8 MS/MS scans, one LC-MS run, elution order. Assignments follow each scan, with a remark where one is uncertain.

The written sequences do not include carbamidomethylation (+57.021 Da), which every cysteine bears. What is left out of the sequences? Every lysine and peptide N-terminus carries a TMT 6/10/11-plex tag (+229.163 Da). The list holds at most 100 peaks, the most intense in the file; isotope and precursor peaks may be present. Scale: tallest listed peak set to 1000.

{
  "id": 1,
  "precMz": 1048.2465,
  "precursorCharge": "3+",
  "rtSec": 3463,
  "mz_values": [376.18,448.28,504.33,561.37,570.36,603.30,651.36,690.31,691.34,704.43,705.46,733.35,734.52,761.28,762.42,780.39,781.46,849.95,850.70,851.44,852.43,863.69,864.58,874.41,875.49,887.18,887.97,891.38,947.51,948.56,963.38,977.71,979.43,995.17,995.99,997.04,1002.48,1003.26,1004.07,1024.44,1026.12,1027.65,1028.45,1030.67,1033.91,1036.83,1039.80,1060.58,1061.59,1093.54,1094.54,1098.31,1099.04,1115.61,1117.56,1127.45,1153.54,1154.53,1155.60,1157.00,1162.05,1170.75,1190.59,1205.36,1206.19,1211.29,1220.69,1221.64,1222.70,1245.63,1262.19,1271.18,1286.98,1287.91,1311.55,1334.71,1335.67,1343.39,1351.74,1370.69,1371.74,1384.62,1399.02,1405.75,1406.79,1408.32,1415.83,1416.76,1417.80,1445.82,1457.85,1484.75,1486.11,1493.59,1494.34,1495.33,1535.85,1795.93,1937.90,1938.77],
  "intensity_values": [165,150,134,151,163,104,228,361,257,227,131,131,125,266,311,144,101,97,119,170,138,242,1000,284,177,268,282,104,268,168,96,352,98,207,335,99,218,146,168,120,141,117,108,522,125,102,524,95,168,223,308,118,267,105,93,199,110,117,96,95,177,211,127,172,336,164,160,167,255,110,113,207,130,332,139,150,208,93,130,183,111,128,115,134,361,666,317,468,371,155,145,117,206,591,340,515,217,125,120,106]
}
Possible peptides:
  VLQYYQ[+0.9840]ESEKPEELGSVTVQK 0.30
  VLQYYQESEKPEELGSVTVQK selected as M+1 0.15
  VLQ[+0.9840]YYQESEKPEELGSVTVQK 0.05
Fragment matches for the leading candidate:
| m/z | ion |
|---|---|
| 864.58 | b10++ |
| 977.71 | b12++ |
| 1415.83 | y11 |
| 887.18 | y12++ |
| 947.51 | y7 |
| 1099.04 | b14++ |
| 704.43 | y4 |
| 1170.75 | b16++ |
| 995.17 | y14++ |
| 1127.45 | b15++ |
| 1370.69 | b9 |
| 948.56 | y7 isotope |
| 376.18 | y1 |
| 1211.29 | b17-H2O++ |
| 570.36 | b3 |
| 504.33 | y2 |
| 705.46 | y4 isotope |
| 733.35 | b4 |
| 1384.62 | b20++ |
| 1154.53 | b7 |
| 1371.74 | b9 isotope |
| 603.30 | y3 |
| 1155.60 | b7 isotope |
| 1060.58 | y8 |

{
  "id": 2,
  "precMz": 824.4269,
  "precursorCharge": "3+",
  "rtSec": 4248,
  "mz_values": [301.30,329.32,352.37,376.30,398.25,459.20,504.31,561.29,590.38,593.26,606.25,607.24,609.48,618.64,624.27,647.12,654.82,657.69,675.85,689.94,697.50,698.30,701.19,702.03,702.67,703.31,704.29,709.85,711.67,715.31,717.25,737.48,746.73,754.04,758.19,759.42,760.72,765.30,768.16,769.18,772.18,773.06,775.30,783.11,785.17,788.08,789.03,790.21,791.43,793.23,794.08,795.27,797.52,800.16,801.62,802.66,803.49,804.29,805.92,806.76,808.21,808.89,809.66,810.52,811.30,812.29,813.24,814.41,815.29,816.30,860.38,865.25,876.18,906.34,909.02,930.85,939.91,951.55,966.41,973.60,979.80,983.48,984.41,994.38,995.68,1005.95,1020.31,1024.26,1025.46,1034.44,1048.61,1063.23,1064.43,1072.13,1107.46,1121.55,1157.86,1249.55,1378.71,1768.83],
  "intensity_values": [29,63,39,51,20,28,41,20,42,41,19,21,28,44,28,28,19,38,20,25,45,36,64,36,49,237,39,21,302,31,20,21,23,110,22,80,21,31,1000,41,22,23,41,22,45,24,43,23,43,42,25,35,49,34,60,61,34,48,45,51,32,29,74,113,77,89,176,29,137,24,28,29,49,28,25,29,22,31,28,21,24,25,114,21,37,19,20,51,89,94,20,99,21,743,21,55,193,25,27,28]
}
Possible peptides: none found

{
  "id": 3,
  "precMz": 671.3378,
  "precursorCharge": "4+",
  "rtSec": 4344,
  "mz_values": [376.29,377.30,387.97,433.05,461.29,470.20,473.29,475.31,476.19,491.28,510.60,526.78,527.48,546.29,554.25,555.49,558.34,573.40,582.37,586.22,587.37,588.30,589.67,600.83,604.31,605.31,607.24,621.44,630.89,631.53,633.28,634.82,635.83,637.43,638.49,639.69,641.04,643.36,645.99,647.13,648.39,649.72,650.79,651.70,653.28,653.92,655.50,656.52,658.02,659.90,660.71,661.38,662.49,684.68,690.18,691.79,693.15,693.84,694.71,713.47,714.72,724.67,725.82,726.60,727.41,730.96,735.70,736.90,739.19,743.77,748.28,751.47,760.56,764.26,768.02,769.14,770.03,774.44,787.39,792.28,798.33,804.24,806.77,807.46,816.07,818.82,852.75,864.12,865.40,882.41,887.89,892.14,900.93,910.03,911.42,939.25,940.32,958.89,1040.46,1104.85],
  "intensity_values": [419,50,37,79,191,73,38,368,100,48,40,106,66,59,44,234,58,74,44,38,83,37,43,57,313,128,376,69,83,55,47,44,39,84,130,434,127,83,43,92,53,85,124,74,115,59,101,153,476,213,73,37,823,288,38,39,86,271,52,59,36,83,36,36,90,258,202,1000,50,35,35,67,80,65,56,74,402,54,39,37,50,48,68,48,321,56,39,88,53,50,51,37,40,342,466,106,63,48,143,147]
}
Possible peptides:
  SCTLTFLGSTATPDDPYEVK, carrying a sodium ion in place of a proton (+21.982 Da) at an undetermined site 0.90
Organism: Mus musculus
Fragment matches:
| m/z | ion |
|---|---|
| 658.02 | y9++ |
| 376.29 | y1 |
| 607.24 | y8++ |
| 475.31 | y2 |
| 910.03 | b15++ |
| 816.07 | y13++ |
| 604.31 | y3 |
| 693.84 | y10++ |
| 735.70 | b12++ |
| 1104.85 | b18++ |
| 1040.46 | b17++ |
| 605.31 | y3 isotope |
| 476.19 | y2 isotope |
| 649.72 | b10++ |
| 587.37 | y3-NH3 |
| 377.30 | y1 isotope |
| 588.30 | y3-NH3 isotope |

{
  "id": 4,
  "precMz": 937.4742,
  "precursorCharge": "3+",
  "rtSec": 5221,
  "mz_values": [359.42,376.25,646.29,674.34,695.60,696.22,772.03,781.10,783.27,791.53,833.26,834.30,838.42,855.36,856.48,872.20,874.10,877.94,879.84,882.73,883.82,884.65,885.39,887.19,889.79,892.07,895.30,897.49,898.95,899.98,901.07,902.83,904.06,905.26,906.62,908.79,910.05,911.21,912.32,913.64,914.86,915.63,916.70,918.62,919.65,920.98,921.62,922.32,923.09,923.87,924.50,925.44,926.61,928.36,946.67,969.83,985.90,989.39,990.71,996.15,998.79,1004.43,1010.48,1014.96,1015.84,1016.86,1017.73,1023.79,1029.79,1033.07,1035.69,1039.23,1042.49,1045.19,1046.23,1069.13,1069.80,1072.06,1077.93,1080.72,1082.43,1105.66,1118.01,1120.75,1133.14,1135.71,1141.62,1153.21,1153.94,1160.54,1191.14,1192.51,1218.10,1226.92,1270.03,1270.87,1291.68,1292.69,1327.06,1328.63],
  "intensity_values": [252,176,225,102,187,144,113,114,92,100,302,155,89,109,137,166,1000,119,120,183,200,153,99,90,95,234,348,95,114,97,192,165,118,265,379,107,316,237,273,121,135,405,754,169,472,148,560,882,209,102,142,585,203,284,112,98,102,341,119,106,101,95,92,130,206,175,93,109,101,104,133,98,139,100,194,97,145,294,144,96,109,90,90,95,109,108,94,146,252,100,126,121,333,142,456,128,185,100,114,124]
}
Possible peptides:
  QLADSSM[+15.9949]DVVVCTLVLCSVQSPR selected as M+1 0.35
Fragment matches:
| m/z | ion |
|---|---|
| 874.10 | b14-H2O++ |
| 916.70 | y16++ |
| 1270.03 | b21++ |
| 989.39 | b16++ |
| 833.26 | y7 |
| 1291.68 | b10 |
| 834.30 | y7 isotope |
| 1226.92 | y22++ |
| 1192.51 | b9 |
| 946.67 | y8 |
| 1292.69 | b10 isotope |
| 1069.13 | b17++ |

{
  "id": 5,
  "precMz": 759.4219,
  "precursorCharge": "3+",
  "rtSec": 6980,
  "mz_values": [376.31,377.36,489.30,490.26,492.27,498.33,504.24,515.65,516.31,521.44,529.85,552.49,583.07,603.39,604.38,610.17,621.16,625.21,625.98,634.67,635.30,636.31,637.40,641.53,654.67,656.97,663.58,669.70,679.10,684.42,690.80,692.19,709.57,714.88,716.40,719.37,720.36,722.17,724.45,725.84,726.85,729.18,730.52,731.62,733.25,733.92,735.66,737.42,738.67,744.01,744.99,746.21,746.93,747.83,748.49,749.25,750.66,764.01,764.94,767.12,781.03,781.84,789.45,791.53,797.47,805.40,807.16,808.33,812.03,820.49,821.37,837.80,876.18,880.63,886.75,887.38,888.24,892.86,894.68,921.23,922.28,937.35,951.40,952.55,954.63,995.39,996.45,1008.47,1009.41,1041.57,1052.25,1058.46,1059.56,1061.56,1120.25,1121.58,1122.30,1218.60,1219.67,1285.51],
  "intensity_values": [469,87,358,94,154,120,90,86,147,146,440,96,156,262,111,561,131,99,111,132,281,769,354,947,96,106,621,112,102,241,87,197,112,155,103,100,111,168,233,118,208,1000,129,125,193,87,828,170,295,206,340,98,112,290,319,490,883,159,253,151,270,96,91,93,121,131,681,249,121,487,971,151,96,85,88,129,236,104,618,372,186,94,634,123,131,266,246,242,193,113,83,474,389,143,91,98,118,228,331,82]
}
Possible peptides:
  FDLSN[+0.9840]NHPLGMAIFLK 0.75
  FDLSNN[+0.9840]HPLGMAIFLK 0.25
The fragments leave the site open.
Organism: Mus musculus
Fragment matches for the leading candidate:
| m/z | ion |
|---|---|
| 729.18 | b11++ |
| 821.37 | b13++ |
| 735.66 | y11++ |
| 636.31 | y3 |
| 807.16 | b5 |
| 951.40 | y6 |
| 663.58 | b10++ |
| 894.68 | b14++ |
| 610.17 | y9++ |
| 749.25 | y4 |
| 820.49 | y5 |
| 1058.46 | b7 |
| 376.31 | y1 |
| 529.85 | b7++ |
| 1059.56 | b7 isotope |
| 921.23 | b6 |
| 489.30 | y2 |
| 637.40 | y3 isotope |
| 808.33 | b5 isotope |
| 1008.47 | y7 |
| 1218.60 | y9 |
| 692.19 | b4 |
| 1009.41 | y7 isotope |
| 922.28 | b6 isotope |
| 492.27 | b2 |
| 634.67 | b9++ |
| 952.55 | y6 isotope |
| 892.86 | y14++ |
| 1121.58 | y8 |
| 490.26 | y2 isotope |
| 377.36 | y1 isotope |

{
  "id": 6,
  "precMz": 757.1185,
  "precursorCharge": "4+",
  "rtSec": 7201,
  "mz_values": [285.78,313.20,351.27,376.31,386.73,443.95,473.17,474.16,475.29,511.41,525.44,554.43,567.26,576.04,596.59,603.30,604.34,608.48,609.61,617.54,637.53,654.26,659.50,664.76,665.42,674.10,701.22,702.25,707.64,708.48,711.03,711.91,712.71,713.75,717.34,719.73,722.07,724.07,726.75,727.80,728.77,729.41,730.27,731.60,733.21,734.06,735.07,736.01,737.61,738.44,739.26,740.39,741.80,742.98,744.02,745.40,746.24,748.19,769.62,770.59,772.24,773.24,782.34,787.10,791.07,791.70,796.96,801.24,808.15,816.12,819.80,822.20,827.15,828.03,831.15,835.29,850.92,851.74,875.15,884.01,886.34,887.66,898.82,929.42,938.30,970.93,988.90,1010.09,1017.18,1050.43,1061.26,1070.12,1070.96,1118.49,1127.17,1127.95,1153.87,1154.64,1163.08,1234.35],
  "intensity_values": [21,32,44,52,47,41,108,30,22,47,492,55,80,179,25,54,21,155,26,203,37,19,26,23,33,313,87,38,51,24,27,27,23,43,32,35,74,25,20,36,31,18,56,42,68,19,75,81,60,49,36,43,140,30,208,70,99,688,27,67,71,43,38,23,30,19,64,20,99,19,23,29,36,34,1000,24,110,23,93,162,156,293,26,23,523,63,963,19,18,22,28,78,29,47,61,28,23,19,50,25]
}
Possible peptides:
  ENPMANYTTIPTEVMDHTISPFMR selected as M+1 0.99
Elemental formula: C129[13C]4H207N32[15N]O41S3
Share of listed intensity explained: 44%
Cleavages seen: 8 of 23
Organism: Mus musculus
Stretches of unproven order: E1-N2, P3-M4, P11-R24
Fragment matches:
| m/z | ion |
|---|---|
| 831.15 | y14++ |
| 988.90 | y17++ |
| 938.30 | y16++ |
| 525.44 | b7++ |
| 887.66 | y15++ |
| 576.04 | b8++ |
| 886.34 | b6 |
| 473.17 | b2 |
| 701.22 | b4 |
| 772.24 | b5 |
| 773.24 | b5 isotope |
| 702.25 | b4 isotope |
| 474.16 | b2 isotope |

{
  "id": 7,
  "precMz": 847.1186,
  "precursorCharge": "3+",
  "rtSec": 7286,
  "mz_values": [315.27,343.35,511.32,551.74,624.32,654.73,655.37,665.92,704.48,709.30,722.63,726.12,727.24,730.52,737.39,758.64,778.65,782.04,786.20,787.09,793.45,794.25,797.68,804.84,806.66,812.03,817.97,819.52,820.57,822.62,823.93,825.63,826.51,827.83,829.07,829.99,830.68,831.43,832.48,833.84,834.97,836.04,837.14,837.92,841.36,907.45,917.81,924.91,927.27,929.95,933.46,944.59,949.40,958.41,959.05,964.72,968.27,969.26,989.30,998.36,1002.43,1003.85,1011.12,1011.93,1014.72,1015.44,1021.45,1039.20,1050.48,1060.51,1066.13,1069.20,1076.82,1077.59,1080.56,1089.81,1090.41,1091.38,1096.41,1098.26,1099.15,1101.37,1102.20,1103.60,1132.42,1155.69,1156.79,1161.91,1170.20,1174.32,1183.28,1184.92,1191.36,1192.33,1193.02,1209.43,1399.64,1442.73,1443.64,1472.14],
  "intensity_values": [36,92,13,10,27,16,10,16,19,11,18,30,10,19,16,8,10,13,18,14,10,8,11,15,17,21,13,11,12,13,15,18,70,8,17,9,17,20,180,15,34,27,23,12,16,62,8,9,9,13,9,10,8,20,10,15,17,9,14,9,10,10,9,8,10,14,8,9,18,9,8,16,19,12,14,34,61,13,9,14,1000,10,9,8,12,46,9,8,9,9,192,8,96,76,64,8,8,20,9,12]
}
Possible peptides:
  IPALLNTQPMLQLEYTATDR with a sodium ion in place of a proton (+21.982 Da); the site is not settled 0.40
Fragment matches:
| m/z | ion |
|---|---|
| 1099.15 | y19++ |
| 1183.28 | b19++ |
| 832.48 | b13++ |
| 343.35 | b1 |
| 907.45 | b14++ |
| 315.27 | a1 |
| 726.12 | y6 |
| 624.32 | b4 |
| 727.24 | y6 isotope |

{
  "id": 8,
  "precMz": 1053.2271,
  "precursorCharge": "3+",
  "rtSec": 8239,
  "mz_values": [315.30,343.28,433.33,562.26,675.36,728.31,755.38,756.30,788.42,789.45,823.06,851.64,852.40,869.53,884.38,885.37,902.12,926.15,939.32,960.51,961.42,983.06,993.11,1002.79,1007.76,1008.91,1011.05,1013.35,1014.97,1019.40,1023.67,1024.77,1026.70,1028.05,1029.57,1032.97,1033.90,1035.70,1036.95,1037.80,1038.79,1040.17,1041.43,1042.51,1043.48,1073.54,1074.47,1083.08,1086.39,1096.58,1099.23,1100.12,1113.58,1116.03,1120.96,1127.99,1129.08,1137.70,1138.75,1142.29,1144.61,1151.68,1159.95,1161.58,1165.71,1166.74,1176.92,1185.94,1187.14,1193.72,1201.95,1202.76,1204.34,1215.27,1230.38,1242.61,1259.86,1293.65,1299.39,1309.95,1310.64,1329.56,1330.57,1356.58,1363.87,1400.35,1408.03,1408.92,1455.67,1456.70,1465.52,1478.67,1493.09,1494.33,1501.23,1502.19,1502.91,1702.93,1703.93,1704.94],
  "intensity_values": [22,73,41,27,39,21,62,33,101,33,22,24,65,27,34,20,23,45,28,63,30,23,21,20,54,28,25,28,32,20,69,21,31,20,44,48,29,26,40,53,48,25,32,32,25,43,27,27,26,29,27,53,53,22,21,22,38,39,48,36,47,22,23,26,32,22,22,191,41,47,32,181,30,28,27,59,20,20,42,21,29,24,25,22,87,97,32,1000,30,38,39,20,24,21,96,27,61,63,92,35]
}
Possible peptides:
  IPVTDEEQTNVPYIYAIGDILEGK plus a sodium ion in place of a proton (+21.982 Da), site not determined 0.40
Fragment matches:
| m/z | ion |
|---|---|
| 1185.94 | b19++ |
| 788.42 | y5 |
| 343.28 | b1 |
| 1702.93 | y13 |
| 755.38 | b5 |
| 1242.61 | b9 |
| 433.33 | y2 |
| 675.36 | y4 |
| 1137.70 | y18++ |
| 884.38 | b6 |
| 789.45 | y5 isotope |
| 756.30 | b5 isotope |
| 1455.67 | b11 |
| 562.26 | y3 |
| 315.30 | a1 |
| 1356.58 | b10 |
| 885.37 | b6 isotope |

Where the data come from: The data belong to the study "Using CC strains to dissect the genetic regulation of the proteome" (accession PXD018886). Sample source (organism): Mus musculus. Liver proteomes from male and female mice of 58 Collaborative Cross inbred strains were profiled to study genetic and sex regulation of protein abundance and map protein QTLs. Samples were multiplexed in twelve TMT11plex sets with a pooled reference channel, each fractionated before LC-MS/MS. Sample details: material: liver; strain: Collaborative Cross inbred strains (mixed); mixed: 10 Collaborative Cross mice of both sexes plus pooled reference channel. Protein digestion was performed with trypsin. The instrument in this experiment was Orbitrap Fusion Lumos; ions were fragmented by CID. Fragment masses are of low resolution, good to about 0.5 m/z.